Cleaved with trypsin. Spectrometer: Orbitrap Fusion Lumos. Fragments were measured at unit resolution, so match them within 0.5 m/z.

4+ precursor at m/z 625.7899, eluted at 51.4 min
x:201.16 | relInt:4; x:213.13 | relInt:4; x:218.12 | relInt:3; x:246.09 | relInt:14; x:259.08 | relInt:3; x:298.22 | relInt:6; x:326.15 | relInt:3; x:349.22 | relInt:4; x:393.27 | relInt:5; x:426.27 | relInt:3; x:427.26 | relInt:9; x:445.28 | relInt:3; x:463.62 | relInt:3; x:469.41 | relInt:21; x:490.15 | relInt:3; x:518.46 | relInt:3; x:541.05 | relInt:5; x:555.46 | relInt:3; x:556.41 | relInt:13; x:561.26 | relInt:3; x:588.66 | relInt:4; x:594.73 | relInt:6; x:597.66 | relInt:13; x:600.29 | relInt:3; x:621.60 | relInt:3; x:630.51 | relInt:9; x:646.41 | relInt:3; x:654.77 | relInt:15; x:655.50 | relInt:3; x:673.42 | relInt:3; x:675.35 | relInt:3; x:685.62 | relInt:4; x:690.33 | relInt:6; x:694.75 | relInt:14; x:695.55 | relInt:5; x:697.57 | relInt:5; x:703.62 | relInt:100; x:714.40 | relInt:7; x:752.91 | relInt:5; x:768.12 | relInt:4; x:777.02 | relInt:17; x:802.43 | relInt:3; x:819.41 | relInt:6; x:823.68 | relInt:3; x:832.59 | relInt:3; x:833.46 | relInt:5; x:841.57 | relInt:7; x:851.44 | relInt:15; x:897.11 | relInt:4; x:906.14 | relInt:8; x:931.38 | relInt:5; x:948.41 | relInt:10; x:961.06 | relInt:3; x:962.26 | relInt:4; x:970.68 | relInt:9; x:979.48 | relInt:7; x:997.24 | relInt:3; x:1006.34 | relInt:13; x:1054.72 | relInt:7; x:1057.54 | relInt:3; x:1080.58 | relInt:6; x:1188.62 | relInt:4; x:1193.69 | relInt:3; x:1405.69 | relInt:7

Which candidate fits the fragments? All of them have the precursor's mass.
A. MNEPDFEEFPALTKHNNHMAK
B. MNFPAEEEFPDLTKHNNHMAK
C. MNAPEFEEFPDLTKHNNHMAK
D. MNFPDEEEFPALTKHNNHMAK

B: MNFPAEEEFPDLTKHNNHMAK.

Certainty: 99%
Assigned peaks: {"y(3)": 349.22, "y(5)": 600.29, "y(6)": 714.40, "y(7)": 851.44, "y(7)^2": 426.27, "y(8)": 979.48, "y(9)": 1080.58, "y(10)": 1193.69, "y(10)^2": 597.66, "y(12)": 1405.69, "y(12)^2": 703.62, "y(13)^2": 777.02, "y(14)^2": 841.57, "y(15)^2": 906.14, "y(16)^2": 970.68, "y(17)^2": 1006.34, "y(18)^2": 1054.72, "b(2)": 246.09, "b(3)": 393.27, "b(5)": 561.26, "b(6)": 690.33, "b(7)": 819.41, "b(8)": 948.41, "y(2)-NH3": 201.16, "y(7)-H2O": 833.46, "b(7)-NH3": 802.43, "b(8)-NH3": 931.38, "y(12)^3 or y(4)-NH3": 469.41, "y(12)-H2O^2 or y(12)-NH3^2": 694.75}